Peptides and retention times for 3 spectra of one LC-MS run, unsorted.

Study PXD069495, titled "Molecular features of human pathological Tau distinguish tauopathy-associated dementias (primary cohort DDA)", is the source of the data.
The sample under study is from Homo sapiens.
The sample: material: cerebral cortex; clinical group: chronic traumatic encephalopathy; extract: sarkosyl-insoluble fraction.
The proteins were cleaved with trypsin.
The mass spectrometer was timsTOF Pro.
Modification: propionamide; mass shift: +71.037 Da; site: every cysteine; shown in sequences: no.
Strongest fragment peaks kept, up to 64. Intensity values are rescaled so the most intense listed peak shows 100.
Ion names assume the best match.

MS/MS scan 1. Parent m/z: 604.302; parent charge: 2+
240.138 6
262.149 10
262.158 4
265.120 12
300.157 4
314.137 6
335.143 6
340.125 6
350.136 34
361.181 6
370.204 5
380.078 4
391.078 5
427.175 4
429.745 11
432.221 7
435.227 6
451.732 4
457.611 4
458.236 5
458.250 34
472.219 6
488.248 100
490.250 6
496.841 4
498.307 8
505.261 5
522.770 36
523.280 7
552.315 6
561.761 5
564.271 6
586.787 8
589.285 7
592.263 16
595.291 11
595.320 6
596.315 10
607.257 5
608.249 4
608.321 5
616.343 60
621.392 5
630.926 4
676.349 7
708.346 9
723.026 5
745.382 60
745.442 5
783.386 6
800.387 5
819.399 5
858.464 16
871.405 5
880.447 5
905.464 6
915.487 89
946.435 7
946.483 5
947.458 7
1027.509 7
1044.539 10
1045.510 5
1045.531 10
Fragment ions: 262.149 y2 +SR; 488.248 y4 +PE; 616.343 y5 +K; 745.382 y6 +E; 858.464 y7 +L; 429.745 y7²⁺; 915.487 y8 +G; 458.250 y8²⁺; 1044.539 y9 +E; 522.770 y9²⁺; 350.136 b3 +YEG; 592.263 b5 +LE; 946.435 b8 +KPE; 300.157 y5-NH3²⁺; 1027.509 y9-NH3; 800.387 b7-NH3; 265.120 a2; 564.271 a5; 595.291 precursor-H2O²⁺; 314.137 internal PES
Candidates, best first:
1. YEGLEKPESR | 0.99
RT (min): 33.8

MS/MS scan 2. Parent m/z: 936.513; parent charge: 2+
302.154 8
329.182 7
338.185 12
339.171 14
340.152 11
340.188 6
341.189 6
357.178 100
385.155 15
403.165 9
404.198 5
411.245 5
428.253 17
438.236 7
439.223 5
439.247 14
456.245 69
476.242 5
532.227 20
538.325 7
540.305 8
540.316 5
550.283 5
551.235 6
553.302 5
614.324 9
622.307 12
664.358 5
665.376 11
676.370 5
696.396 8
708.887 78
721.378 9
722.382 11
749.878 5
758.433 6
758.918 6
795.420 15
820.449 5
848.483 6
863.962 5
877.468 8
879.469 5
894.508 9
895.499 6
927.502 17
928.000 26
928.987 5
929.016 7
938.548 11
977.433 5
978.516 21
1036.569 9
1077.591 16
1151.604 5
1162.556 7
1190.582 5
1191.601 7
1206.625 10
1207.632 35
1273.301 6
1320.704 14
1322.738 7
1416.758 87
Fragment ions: 338.185 y2 +YR; 622.307 y4 +FH; 721.378 y5 +V; 820.449 y6 +V; 877.468 y7 +G; 978.516 y8 +T; 1077.591 y9 +V; 1206.625 y10 +E; 1416.758 y12 +PL; 708.887 y12²⁺; 758.433 y13²⁺ +V; 357.178 b3 +QDL; 456.245 b4 +V; 553.302 b5 +P; 795.420 b7 +LE; 894.508 b8 +V; 863.962 y15-NH3²⁺; 339.171 b3-H2O; 340.152 b3-NH3; 438.236 b4-H2O; 439.223 b4-NH3; 758.918 b14-H2O²⁺; 329.182 a3; 428.253 a4; 927.502 precursor-H2O²⁺; 928.000 precursor-NH3²⁺; 340.188 internal PLE; 540.305 internal PLEVT
Candidates, best first:
1. QDLVPLEVTGVVFHYR | 0.99
RT (min): 97.6

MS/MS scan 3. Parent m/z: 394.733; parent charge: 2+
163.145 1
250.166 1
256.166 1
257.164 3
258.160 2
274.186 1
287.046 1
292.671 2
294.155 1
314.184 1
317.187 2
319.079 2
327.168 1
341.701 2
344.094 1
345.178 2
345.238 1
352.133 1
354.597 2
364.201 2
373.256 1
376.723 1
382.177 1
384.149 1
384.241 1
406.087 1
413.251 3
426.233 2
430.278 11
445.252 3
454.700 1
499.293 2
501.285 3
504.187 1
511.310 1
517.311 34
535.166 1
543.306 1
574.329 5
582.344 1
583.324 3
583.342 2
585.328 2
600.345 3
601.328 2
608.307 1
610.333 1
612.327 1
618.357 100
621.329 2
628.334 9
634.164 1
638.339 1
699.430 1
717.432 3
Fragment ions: 274.186 y2 +VR; 373.256 y3 +V; 430.278 y4 +G; 517.311 y5 +S; 618.357 y6 +T; 717.432 y7 +V; 257.164 y2-NH3; 413.251 y4-NH3; 600.345 y6-H2O; 601.328 y6-NH3; 256.166 internal GVV; 345.178 internal VTSG
Candidates, best first:
1. AVTSGVVR | 0.99
RT (min): 53.9